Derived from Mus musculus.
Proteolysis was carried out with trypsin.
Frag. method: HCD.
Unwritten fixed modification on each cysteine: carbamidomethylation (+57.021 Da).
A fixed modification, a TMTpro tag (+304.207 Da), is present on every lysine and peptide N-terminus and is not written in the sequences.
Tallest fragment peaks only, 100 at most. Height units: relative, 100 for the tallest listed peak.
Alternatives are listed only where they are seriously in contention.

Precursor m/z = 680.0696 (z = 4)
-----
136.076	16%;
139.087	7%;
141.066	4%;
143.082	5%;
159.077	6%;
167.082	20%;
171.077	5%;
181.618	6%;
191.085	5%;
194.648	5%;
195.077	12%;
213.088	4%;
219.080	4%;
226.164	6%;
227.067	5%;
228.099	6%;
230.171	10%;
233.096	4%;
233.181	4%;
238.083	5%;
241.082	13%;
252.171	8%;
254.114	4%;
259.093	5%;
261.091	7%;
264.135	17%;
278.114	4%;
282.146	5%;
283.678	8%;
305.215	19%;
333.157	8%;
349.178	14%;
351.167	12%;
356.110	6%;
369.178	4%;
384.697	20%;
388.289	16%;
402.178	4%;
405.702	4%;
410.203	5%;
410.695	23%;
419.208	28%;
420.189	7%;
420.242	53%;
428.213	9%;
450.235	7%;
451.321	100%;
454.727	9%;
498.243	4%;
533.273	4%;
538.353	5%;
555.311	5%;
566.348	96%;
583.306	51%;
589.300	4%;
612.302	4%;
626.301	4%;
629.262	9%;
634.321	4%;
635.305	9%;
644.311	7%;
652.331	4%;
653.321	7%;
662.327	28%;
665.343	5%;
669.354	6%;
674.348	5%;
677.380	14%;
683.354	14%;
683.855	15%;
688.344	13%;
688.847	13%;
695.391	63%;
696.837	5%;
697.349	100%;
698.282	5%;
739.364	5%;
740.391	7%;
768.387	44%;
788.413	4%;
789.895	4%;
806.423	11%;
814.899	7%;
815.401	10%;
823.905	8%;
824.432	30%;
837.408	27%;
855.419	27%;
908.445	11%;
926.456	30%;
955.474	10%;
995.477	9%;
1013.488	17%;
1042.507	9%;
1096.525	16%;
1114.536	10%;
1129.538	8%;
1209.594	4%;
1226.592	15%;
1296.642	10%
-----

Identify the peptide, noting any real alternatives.
1) DYNASASTIS[+79.9663]PPSSMEEDK (prob. 0.99)

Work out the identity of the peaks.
{"y1+": 451.321, "y1++": 226.164, "y2+": 566.348, "y2++": 283.678, "y3+": 695.391, "y4+": 824.432, "y5+": 955.474, "y6+": 1042.507, "y7+": 1129.538, "y8+": 1226.592, "y9++": 662.327, "b1+": 420.242, "b2+": 583.306, "b3+": 697.349, "b4+": 768.387, "b5+": 855.419, "b6+": 926.456, "b7+": 1013.488, "b8+": 1114.536, "y3-H2O+": 677.380, "y4-H2O+": 806.423, "y9-H2O++": 653.321, "y10-H3PO4++": 696.837, "b5-H2O+": 837.408, "b6-H2O+": 908.445, "b7-H2O+": 995.477, "b8-H2O+": 1096.525, "b10-H3PO4+": 1296.642, "a2+": 555.311, "a3+": 669.354, "a4+": 740.391, "int AS-H2O": 141.066, "int AS": 159.077, "int SM-CO": 191.085, "int SM": 219.080, "int ME-CO": 233.096, "int EE-H2O": 241.082, "int EE": 259.093, "int ME": 261.091, "int PPS-H2O": 264.135, "int YN": 278.114, "int PPS": 282.146, "int PPSS": 369.178, "int PPSSME": 629.262, "imm Y": 136.076, "whole tag": 305.215}

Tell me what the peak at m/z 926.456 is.
The ion b6+ accounts for m/z 926.456: the first 6 residues (DYNASA), charge 1+.